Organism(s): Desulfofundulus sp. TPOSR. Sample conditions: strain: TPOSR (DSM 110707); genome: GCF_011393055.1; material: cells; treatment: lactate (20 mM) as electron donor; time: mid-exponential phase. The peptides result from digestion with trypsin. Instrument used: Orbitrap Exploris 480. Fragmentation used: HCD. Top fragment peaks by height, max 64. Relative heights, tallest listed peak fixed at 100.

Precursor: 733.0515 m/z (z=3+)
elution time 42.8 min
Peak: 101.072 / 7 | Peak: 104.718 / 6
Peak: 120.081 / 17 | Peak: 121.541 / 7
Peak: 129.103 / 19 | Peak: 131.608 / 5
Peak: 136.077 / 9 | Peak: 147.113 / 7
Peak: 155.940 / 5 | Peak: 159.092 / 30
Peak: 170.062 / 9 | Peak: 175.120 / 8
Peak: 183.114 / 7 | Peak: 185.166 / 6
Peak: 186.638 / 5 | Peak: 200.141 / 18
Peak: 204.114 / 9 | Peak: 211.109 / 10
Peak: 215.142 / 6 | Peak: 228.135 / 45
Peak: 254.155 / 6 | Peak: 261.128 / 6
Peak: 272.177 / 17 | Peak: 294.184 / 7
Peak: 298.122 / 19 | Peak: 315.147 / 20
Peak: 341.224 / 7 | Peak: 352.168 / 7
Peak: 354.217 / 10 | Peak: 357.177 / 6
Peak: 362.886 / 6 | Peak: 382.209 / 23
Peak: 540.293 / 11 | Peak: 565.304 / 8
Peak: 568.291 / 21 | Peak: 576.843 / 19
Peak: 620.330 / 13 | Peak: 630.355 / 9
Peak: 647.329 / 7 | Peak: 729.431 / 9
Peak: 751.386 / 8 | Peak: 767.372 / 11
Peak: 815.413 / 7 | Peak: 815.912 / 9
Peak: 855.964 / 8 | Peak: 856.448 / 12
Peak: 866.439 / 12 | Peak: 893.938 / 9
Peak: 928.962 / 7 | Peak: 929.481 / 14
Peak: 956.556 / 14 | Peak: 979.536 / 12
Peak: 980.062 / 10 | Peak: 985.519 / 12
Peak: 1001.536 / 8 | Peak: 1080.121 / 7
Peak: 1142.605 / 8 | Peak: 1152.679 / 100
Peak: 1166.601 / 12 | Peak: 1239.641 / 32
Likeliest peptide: LNINLENFPYLVSDRDFK
Conf.: confident
Modifications: none | Molecular formula: C101H153N25O30 | Precursor error: +5.1 ppm | Explained intensity: 35% | Cleavages seen: 11 of 17 | Source protein: Iron-only hydrogenase maturation protein HydG (SAMN02745219_01259, A0A1M6ENG3) | Protein positions: 277-294 | Measured neutral mass: 2196.133 Da
Marked peaks:
Peak: 101.072 / 7 "none" | Peak: 104.718 / 6 "none"
Peak: 120.081 / 17 "imm F" | Peak: 121.541 / 7 "none"
Peak: 129.103 / 19 "y_1-H2O" | Peak: 131.608 / 5 "none"
Peak: 136.077 / 9 "imm Y" | Peak: 147.113 / 7 "y_1"
Peak: 155.940 / 5 "none" | Peak: 159.092 / 30 "none"
Peak: 170.062 / 9 "none" | Peak: 175.120 / 8 "none"
Peak: 183.114 / 7 "none" | Peak: 185.166 / 6 "none"
Peak: 186.638 / 5 "none" | Peak: 200.141 / 18 "a_2"
Peak: 204.114 / 9 "none" | Peak: 211.109 / 10 "b_2-NH3"
Peak: 215.142 / 6 "none" | Peak: 228.135 / 45 "b_2"
Peak: 254.155 / 6 "none" | Peak: 261.128 / 6 "none"
Peak: 272.177 / 17 "none" | Peak: 294.184 / 7 "y_2"
Peak: 298.122 / 19 "none" | Peak: 315.147 / 20 "none"
Peak: 341.224 / 7 "b_3" | Peak: 352.168 / 7 "none"
Peak: 354.217 / 10 "none" | Peak: 357.177 / 6 "int(NLE)"
Peak: 362.886 / 6 "none" | Peak: 382.209 / 23 "none"
Peak: 540.293 / 11 "none" | Peak: 565.304 / 8 "y_4"
Peak: 568.291 / 21 "none" | Peak: 576.843 / 19 "none"
Peak: 620.330 / 13 "y_10²⁺" | Peak: 630.355 / 9 "none"
Peak: 647.329 / 7 "none" | Peak: 729.431 / 9 "none"
Peak: 751.386 / 8 "none" | Peak: 767.372 / 11 "y_6"
Peak: 815.413 / 7 "y_13²⁺" | Peak: 815.912 / 9 "y_13²⁺ isotope"
Peak: 855.964 / 8 "none" | Peak: 856.448 / 12 "none"
Peak: 866.439 / 12 "y_7" | Peak: 893.938 / 9 "none"
Peak: 928.962 / 7 "y_15²⁺" | Peak: 929.481 / 14 "none"
Peak: 956.556 / 14 "none" | Peak: 979.536 / 12 "y_8"
Peak: 980.062 / 10 "none" | Peak: 985.519 / 12 "y_16²⁺"
Peak: 1001.536 / 8 "none" | Peak: 1080.121 / 7 "none"
Peak: 1142.605 / 8 "y_9" | Peak: 1152.679 / 100 "none"
Peak: 1166.601 / 12 "none" | Peak: 1239.641 / 32 "y_10"